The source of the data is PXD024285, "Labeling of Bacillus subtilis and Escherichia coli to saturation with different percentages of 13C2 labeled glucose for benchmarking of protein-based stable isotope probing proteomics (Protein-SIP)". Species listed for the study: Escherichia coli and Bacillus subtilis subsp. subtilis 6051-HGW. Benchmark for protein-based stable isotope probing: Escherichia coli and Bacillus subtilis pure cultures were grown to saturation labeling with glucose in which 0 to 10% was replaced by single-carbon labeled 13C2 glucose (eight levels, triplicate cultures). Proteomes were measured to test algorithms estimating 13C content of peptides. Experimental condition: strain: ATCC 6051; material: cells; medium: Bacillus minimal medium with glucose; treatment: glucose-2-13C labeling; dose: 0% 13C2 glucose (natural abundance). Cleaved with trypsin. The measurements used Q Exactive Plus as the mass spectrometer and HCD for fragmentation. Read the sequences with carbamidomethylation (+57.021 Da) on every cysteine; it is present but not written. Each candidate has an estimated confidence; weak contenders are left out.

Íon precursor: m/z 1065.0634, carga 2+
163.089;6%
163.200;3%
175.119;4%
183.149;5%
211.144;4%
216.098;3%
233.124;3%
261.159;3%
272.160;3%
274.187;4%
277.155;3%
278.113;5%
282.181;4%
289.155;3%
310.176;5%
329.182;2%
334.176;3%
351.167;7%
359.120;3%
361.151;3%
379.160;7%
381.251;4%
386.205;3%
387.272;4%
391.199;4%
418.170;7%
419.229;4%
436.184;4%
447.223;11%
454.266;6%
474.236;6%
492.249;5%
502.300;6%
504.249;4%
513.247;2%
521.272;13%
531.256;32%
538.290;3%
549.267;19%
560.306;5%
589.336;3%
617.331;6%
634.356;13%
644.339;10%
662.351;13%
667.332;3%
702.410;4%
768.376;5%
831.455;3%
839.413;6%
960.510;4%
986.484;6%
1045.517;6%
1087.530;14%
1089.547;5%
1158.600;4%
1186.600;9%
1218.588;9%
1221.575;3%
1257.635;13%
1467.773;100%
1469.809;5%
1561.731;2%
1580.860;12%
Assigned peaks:
310.176  y2
538.290  y4
667.332  y5
768.376  y6
839.413  y7
986.484  y8
1087.530  y9
1186.600  y10
1257.635  y11
1467.773  y13
1580.860  y14
272.160  b3
329.182  b4
386.205  b5
549.267  b6
662.351  b7
531.256  b6-H2O
644.339  b7-H2O
521.272  a6
634.356  a7
183.149  int. LP-CO
211.144  int. LP
216.098  int. TGG
277.155  int. YL
278.113  int. GGY
282.181  int. PIA
334.176  int. GYL
379.160  int. TGGY
381.251  int. PIAV
391.199  int. GGYL
419.229  int. AVTF
First choice: GITGGYLPIAVTFATEDIYK
Estimated probability: 99%
Mods: none; Molecular formula: C100H153N21O30; Precursor mass error: +1.4 ppm; Explained intensity: 68%; Backbone bonds with an ion: 14 of 19; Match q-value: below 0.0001; From protein: L-Lysine--8-amino-7-oxononanoate transaminase (bioK, P53555); Location: 281-300; Taxon: Bacillus subtilis; Residues the ladder does not order: G1-T3, P8-I9, D17-I18, Y19-K20